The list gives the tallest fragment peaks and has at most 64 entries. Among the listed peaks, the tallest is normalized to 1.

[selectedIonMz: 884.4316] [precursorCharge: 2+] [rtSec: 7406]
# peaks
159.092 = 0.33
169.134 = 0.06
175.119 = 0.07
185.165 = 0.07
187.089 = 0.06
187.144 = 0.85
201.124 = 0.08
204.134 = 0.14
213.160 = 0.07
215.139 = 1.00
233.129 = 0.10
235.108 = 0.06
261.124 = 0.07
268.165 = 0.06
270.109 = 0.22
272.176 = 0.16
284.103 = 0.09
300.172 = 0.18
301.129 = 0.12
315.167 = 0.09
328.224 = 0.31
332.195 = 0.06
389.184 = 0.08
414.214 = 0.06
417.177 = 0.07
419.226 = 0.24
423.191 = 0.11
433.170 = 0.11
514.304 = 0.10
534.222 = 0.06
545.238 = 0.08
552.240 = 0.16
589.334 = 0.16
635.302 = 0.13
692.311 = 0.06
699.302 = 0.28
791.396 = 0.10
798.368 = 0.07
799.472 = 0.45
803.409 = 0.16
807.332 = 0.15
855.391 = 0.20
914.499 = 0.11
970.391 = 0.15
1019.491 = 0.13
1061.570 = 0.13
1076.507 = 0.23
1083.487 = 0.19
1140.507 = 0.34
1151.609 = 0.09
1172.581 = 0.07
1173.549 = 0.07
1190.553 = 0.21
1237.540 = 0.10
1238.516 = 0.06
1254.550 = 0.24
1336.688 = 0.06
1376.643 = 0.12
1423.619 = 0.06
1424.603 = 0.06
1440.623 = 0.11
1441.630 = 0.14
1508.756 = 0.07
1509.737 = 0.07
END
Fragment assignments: no assignments
Best match: unknown

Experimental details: Proteolytic enzyme: trypsin. Mass spectrometer: Q Exactive.